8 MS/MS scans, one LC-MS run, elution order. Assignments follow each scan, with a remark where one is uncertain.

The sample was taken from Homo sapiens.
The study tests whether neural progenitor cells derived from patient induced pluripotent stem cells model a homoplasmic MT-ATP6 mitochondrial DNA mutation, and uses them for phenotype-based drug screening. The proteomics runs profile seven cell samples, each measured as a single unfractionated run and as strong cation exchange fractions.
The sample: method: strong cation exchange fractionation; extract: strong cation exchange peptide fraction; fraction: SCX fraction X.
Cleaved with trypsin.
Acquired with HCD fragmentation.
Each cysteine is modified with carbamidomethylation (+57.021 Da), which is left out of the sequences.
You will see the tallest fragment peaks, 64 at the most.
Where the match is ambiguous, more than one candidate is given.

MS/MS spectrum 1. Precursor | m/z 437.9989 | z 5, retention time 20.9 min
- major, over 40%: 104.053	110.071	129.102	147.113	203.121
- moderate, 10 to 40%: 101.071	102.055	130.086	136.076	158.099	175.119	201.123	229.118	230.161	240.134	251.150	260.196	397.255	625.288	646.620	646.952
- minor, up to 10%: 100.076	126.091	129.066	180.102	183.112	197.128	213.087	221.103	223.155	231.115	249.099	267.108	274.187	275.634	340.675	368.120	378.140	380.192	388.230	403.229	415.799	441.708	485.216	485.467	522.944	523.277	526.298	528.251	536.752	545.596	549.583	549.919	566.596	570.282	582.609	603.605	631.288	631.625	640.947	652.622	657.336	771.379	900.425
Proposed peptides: {"MVEEHM[Oxidation]EQQKENMEHLK": "fairly confident"}
Precursor mass error: -1.0 ppm
Observed mass: 2184.958 Da
Peak annotations:
101.071: immonium Q
102.055: immonium E
104.053: immonium M
110.071: immonium H
129.102: y1-18
130.086: y1-17
147.113: y1
201.123: int. VE-28
203.121: a2
223.155: int. HL-28
229.118: int. VE
231.115: b2
249.099: int. EH-18
251.150: int. HL
260.196: y2
267.108: int. EH
380.192: int. EHL
397.255: y3
441.708: y7-18^2+
526.298: y4
566.596: y13^3+
570.282: y9-17^2+
652.622: y15^3+
657.336: y5
771.379: y6
900.425: y7

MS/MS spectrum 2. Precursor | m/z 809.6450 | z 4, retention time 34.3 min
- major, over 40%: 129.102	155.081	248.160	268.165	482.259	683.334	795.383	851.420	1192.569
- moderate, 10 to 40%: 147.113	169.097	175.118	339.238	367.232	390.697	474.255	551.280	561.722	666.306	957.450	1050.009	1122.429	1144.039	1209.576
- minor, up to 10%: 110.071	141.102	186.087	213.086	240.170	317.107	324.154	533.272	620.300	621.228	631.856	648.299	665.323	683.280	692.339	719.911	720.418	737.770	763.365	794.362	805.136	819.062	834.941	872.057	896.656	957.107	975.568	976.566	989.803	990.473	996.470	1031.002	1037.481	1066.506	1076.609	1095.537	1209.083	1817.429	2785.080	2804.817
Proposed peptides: {"PGLVDSNPAPPESQEKKPLKPCCACPETK with an M+1 precursor": "fairly confident"}
Observed mass: 3234.551 Da (M+1 peak)
Peak annotations:
129.102: y1-18
141.102: int. PA-28
147.113: y1
155.081: b2
169.097: int. PA
240.170: a3
248.160: y2
268.165: b3
317.107: int. DSN
324.154: int. PPE
339.238: a4
367.232: b4
474.255: y4
482.259: b5
551.280: b6-18
561.722: y9^2+
665.323: b7-18
666.306: b7-17
683.334: b7
763.365: b8-17
795.383: y20^3+
805.136: prec-17^4+
819.062: y21^3+
851.420: b9
989.803: y26^3+
996.470: b27^3+
1031.002: y17^2+
1122.429: y9
1144.039: y19^2+
1192.569: y20^2+

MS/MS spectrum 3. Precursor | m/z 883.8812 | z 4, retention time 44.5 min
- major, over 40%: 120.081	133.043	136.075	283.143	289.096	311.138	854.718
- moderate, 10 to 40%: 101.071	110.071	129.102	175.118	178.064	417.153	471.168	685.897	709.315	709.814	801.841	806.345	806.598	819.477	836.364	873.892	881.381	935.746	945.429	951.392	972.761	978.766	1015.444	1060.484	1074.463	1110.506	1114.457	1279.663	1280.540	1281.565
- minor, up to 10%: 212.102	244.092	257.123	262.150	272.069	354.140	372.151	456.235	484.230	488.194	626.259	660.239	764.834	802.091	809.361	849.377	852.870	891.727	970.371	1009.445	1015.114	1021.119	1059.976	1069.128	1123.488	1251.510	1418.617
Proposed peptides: {"FYCQQNEPNMTTQKGPENLHYDQGCQTSR with an M+1 precursor": "leaning", "FYCQQNEPN[Deamidated]MTTQKGPENLHYDQGCQTSR": "doubtful"}
Deamidation and a 13C precursor both add about 1 Da.
Observed mass: 3531.496 Da (M+1 peak)
Peak annotations for the leading candidate:
101.071: immonium Q
110.071: immonium H
120.081: immonium F
133.043: immonium C(cam)
136.075: immonium Y
175.118: y1
212.102: int. PN
244.092: int. NE
257.123: int. QQ
262.150: y2
283.143: a2
289.096: int. CQ
311.138: b2
354.140: int. QNE-18
372.151: int. QNE
417.153: int. CQQ
471.168: b3
626.259: y10^2+
836.364: y7
852.870: y14^2+
854.718: y22^3+
881.381: y15^2+
935.746: y24^3+
945.429: y16^2+
951.392: y8
970.371: b7
1021.119: y26^3+
1059.976: y18^2+
1060.484: y18^2+ isotope
1074.463: y27^3+
1110.506: y19^2+
1114.457: y9
1251.510: y10
1281.565: y22^2+

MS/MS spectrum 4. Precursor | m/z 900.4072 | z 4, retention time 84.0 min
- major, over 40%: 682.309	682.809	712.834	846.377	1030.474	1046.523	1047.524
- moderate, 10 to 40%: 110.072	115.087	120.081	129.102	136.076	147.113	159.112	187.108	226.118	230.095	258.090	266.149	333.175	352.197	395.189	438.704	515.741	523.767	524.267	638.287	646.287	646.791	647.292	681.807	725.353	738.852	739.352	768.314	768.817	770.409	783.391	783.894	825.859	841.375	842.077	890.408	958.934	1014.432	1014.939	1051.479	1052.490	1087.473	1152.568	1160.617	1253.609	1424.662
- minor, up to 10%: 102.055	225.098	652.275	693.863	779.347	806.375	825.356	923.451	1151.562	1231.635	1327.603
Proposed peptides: {"HSGLPKPCLPEECGEPQPCPPAEPGPPEAFCR with an M+1 precursor": "fairly confident"}
Observed mass: 3597.600 Da (M+1 peak)
Peak annotations:
102.055: immonium E
110.072: immonium H
120.081: immonium F
225.098: b2
266.149: int. PPA
395.189: int. PPAE
438.704: y7^2+
515.741: y9^2+
652.275: int. PCPPAE
712.834: y13^2+
779.347: y6
841.375: y15^2+
846.377: b15^2+
958.934: b17^2+
1030.474: y9
1087.473: b19^2+
1327.603: y12
1424.662: y13

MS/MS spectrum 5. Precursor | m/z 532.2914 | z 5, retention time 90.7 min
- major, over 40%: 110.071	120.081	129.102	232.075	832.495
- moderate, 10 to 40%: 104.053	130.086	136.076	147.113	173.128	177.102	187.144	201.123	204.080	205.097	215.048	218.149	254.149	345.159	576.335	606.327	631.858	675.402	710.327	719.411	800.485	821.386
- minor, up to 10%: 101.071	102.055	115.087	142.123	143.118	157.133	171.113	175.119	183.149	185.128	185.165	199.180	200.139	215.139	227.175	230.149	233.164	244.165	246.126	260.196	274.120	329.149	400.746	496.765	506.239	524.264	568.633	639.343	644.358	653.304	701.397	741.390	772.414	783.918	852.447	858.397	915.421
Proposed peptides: {"LTKDGNVLLHEMQIQHPTASLIAK": "fairly confident"}
Precursor mass error: -6.2 ppm
Observed mass: 2656.421 Da
Peak annotations:
101.071: immonium Q
102.055: immonium E
104.053: immonium M
110.071: immonium H
129.102: y1-18
130.086: y1-17
147.113: y1
187.144: a2
200.139: y2-18
201.123: y2-17
215.139: b2
218.149: y2
400.746: y8^2+
568.633: y15^3+
606.327: y16^3+
772.414: y21^3+
783.918: y14^2+
800.485: y8
852.447: y15^2+

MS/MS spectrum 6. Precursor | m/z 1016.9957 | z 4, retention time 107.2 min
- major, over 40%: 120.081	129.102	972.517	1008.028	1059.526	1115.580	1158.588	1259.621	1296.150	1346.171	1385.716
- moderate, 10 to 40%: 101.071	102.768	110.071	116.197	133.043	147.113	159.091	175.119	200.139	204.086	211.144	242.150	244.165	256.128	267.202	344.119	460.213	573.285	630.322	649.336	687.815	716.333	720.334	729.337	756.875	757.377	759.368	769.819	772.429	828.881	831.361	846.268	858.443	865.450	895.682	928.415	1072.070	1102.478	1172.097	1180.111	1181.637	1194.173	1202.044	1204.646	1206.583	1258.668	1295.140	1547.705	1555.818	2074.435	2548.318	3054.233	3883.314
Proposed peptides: {"LPSSSTWGQQSNTTACQSQATLSLAEIQKLEEERER with an M+1 precursor": "fairly confident"}
Observed mass: 4063.954 Da (M+1 peak)
Peak annotations:
101.071: immonium Q
133.043: immonium C(cam)
159.091: immonium W
175.119: y1
211.144: b2
573.285: b6
756.875: y12-17^2+
757.377: y12-17^2+ isotope
759.368: b7
865.450: y14^2+
972.517: y16^2+
1008.028: y17^2+
1072.070: y18^2+
1115.580: y19^2+
1259.621: y21^2+
1295.140: y22^2+

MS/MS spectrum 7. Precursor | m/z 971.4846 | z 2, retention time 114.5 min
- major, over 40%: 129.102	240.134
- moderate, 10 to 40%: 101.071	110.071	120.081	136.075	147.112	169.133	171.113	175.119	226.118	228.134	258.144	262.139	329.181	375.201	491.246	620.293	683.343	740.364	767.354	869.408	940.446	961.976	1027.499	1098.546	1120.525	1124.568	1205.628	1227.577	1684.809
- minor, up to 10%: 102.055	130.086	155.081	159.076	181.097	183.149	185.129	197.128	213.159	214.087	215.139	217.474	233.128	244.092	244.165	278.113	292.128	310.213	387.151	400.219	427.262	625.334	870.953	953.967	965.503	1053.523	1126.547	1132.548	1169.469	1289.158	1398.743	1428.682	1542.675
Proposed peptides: {"EKAANSLEAFIFETQDK with an M+1 precursor": "fairly confident"}
Observed mass: 1940.955 Da (M+1 peak)
Peak annotations:
101.071: immonium Q
102.055: a1
120.081: immonium F
129.102: y1-18
130.086: y1-17
147.112: y1
240.134: b2-18
258.144: b2
262.139: y2
329.181: b3
400.219: b4
491.246: y4
620.293: y5
767.354: y6
961.976: prec-18^2+
1027.499: y8
1098.546: y9
1227.577: y10

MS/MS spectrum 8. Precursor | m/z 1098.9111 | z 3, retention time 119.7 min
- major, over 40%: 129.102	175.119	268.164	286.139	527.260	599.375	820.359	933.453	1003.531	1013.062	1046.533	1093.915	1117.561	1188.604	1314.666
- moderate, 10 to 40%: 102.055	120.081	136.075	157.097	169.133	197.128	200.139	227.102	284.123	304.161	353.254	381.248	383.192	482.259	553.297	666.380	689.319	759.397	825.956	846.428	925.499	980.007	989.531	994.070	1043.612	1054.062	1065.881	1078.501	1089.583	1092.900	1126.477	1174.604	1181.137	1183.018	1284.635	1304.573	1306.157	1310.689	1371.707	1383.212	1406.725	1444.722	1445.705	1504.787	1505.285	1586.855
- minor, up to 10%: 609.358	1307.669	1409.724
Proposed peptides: {"VGEPVALSEEERLKLAQQQAALLMQQEER with an M+1 precursor": "fairly confident"}
Observed mass: 3293.711 Da (M+1 peak)
Peak annotations:
102.055: immonium E
129.102: a2
157.097: b2
169.133: int. PV-28
175.119: y1
197.128: int. PV
227.102: int. EP
268.164: int. PVA
284.123: int. GEP
286.139: b3
304.161: y2
381.248: int. PVAL
383.192: b4
482.259: b5
553.297: b6
666.380: b7
689.319: y5
820.359: y6
825.956: b15^2+
925.499: b17^2+
989.531: b18^2+
1003.531: y26^3+
1046.533: y8
1092.900: prec-17^3+
1117.561: y9
1181.137: b22^2+
1188.604: y10
1306.157: y22-17^2+
1314.666: y22^2+
1406.725: y24^2+
1409.724: b13
1444.722: y12
1504.787: y26^2+
1505.285: y26^2+ isotope